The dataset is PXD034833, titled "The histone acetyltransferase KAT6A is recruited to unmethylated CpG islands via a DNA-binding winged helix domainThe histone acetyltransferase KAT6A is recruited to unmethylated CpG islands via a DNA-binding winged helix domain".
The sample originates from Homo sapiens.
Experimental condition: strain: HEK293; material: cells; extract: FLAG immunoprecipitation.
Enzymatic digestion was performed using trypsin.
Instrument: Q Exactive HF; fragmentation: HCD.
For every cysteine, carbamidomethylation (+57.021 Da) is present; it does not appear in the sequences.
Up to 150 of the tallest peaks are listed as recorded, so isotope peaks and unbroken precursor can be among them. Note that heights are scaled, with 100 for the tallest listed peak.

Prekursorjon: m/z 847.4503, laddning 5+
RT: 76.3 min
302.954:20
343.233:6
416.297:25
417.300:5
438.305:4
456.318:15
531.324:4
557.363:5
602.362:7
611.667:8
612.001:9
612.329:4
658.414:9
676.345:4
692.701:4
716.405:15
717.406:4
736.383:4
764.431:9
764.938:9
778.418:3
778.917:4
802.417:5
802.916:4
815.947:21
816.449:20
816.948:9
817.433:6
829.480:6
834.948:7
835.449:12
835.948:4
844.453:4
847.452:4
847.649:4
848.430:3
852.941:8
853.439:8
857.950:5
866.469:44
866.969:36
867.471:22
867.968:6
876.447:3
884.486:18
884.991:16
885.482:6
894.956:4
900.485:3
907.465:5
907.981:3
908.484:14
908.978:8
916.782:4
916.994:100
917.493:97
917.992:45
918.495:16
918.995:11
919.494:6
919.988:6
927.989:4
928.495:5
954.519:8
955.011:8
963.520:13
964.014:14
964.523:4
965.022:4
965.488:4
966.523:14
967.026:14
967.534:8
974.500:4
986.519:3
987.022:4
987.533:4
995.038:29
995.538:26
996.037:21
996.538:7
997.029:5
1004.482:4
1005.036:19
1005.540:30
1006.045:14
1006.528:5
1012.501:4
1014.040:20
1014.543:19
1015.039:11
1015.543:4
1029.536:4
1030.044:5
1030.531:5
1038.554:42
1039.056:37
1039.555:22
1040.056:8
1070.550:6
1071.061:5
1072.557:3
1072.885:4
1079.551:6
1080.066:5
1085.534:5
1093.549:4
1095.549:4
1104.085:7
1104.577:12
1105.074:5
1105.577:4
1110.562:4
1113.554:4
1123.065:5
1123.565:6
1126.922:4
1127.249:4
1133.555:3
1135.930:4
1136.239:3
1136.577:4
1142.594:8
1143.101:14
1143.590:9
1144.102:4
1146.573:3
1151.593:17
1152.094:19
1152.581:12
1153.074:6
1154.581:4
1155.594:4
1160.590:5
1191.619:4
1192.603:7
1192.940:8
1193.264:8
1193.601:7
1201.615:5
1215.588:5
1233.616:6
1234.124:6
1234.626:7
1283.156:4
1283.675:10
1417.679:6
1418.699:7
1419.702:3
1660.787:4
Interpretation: TLKLTTPTYGDLNHLVSATMSGVTTSLRFP(ox)GQLNADLRK
Match probability: 99%
Chemical formula: C185H306N52O59S | Error: -2.6 ppm | Cleavages seen: 22 of 38 | Protein match: Tubulin beta-6 chain (TUBB6, Q9BUF5) | Location: 214-252 | Organism: Homo sapiens
Matched peaks: 343.233 b3; 416.297 y3; 417.300 y3 iso1; 438.305 b4-H2O; 456.318 b4; 531.324 y4; 557.363 b5; 602.362 y5; 611.667 y16+++; 612.001 y16+++ iso1; 658.414 b6; 692.701 y19+++; 716.405 y6; 717.406 y6 iso1; 736.383 y20+++; 778.418 b14++; 778.917 b14++ iso1; 815.947 y14++; 816.449 y14++ iso1; 816.948 y14++ iso2; 829.480 y7; 834.948 b15++; 835.449 b15++ iso1; 835.948 b15++ iso2; 847.452 prec^5; 847.649 prec^5 iso1; 857.950 y15-NH3++; 866.469 y15++; 866.969 y15++ iso1; 867.471 y15++ iso2; 867.968 y15++ iso3; 884.486 b16++; 884.991 b16++ iso1; 907.981 y16-H2O++; 908.484 y16-NH3++; 908.978 y16-NH3++ iso1; 916.994 y16++; 917.493 y16++ iso1; 917.992 y16++ iso2; 918.495 y16++ iso3; 927.989 b17++; 928.495 b17++ iso1; 954.519 b18-H2O++; 963.520 b18++; 964.014 b18++ iso1; 964.523 b18++ iso2; 965.022 b18++ iso3; 966.523 y17++; 967.026 y17++ iso1; 967.534 y17++ iso2; 986.519 y18-NH3++; 987.022 y18-NH3++ iso1; 987.533 y18-NH3++ iso2; 995.038 y18++; 995.538 y18++ iso1; 996.037 y18++ iso2; 996.538 y18++ iso3; 1005.036 b19-H2O++; 1005.540 b19-NH3++; 1006.045 b19-NH3++ iso1; 1014.040 b19++; 1014.543 b19++ iso1; 1015.039 b19++ iso2; 1015.543 b19++ iso3; 1029.536 y19-H2O++; 1030.044 y19-H2O++ iso1; 1038.554 y19++; 1039.056 y19++ iso1; 1039.555 y19++ iso2; 1040.056 y19++ iso3; 1070.550 b20-H2O++; 1071.061 b20-H2O++ iso1; 1079.551 b20++; 1095.549 y20-NH3++; 1104.085 y20++; 1110.562 y10-NH3; 1123.065 b21++; 1123.565 b21++ iso1; 1142.594 b22-H2O++; 1143.101 b22-H2O++ iso1; 1151.593 b22++; 1152.094 b22++ iso1; 1154.581 y21++; 1191.619 b11; 1192.603 y33+++; 1192.940 y33+++ iso1; 1233.616 y23++; 1234.124 y23++ iso1; 1234.626 y23++ iso2; 1283.156 y24++